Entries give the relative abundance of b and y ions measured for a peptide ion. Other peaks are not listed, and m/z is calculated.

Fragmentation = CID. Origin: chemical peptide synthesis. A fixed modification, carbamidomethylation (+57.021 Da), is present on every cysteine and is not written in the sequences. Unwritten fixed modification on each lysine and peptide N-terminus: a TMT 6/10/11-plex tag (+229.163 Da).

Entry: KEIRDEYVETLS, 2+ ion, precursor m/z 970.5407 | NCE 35
587.43 40 b1
615.37 40 b6++
696.90 50 b7++
716.47 80 b2
746.43 90 b8++
810.95 310 b9++
829.55 20 b3
840.40 70 y7
861.48 250 b10++
918.02 999 b11++
1100.68 60 b5
1224.61 60 y10
1229.73 30 b6
1353.65 20 y11
1392.79 10 b7
1491.86 20 b8
1620.90 10 b9

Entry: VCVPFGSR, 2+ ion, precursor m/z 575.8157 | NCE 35
175.12 90 y1
262.15 10 y2
319.17 40 y3
329.24 360 b1
466.24 40 y4
489.27 699 b2
563.29 539 y5
588.34 839 b3
662.36 200 y6
685.39 50 b4
822.39 999 y7
832.46 480 b5
889.48 240 b6
976.51 280 b7

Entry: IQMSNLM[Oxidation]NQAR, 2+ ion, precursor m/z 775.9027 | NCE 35
343.25 666 b1
471.31 666 b2
602.35 333 b3
689.39 333 b4
1080.49 333 y9
1208.55 999 y10

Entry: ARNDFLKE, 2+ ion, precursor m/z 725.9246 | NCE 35
457.31 999 b2
505.32 20 y2
571.35 40 b3
618.40 30 y3
652.40 130 b7++
686.38 180 b4
765.47 180 y4
880.50 10 y5
946.53 10 b6
994.54 20 y6

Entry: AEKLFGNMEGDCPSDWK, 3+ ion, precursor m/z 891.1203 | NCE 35
301.21 10 b1
376.28 100 y1
394.26 30 b3++
430.25 30 b2
431.24 20 y5++
450.80 50 b4++
511.25 30 y6++
524.33 70 b5++
552.84 30 b6++
562.36 430 y2
609.87 230 b7++
661.80 60 y9++
675.39 70 b8++
677.38 50 y3
727.32 40 y10++
739.91 230 b9++
764.41 50 y4
768.42 80 b10++
784.34 10 y11++
787.51 30 b3
825.93 999 b11++
861.47 310 y5
900.59 40 b4
905.95 190 b12++
942.93 10 y14++
954.47 10 b13++
997.99 20 b14++
1021.50 280 y6
1047.66 80 b5
1055.50 609 b15++
1104.68 20 b6
1121.56 40 y15++
1136.52 30 y7
1148.54 50 b16++
1186.08 30 y16++
1193.55 140 y8
1218.72 40 b7
1322.59 40 y9
1349.77 20 b8
1453.63 20 y10
1478.81 20 b9
1567.67 10 y11
1624.69 50 y12
1650.86 30 b11

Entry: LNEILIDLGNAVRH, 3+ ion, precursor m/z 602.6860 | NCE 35
298.67 10 y5++
312.18 90 y2
327.18 50 y6++
343.25 20 b1
383.72 90 y7++
411.25 130 y3
441.23 80 y8++
457.30 20 b2
482.28 90 y4
497.78 140 y9++
554.32 50 y10++
586.34 210 b3
596.33 90 y5
653.35 659 y6
699.42 629 b4
766.43 170 y7
812.51 629 b5
825.99 999 b13++
881.46 340 y8
925.59 130 b6
994.54 90 y9
1040.62 270 b7
1107.63 20 y10
1153.70 20 b8
1210.72 10 b9

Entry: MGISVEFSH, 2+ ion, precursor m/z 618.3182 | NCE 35
243.11 214 y2
390.18 214 y3
519.22 143 y4
531.32 285 b3
705.32 71 y6
717.42 214 b5
846.46 856 b6
993.53 500 b7
1080.56 999 b8

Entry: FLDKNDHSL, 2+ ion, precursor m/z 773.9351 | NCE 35
356.19 60 y3
377.24 60 b1
490.32 50 b2
538.83 20 b5++
585.26 20 y5
596.34 999 b6++
605.35 420 b3
664.87 350 b7++
708.39 410 b8++
942.52 310 y6
962.61 30 b4
1057.55 50 y7
1076.65 20 b5
1170.63 50 y8
1191.68 190 b6

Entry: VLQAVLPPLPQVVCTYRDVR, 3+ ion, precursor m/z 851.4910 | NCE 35
274.19 130 y2
329.24 20 b1
442.32 30 b2
570.38 50 b3
641.42 60 b4
696.86 10 y11++
740.49 150 b5
853.57 60 b6
906.99 50 y15++
956.53 50 y16++
992.05 70 y17++
1047.68 20 b8
1056.08 40 y18++
1112.62 130 y19++
1140.14 999 b18++
1160.76 10 b9
1189.68 30 b19++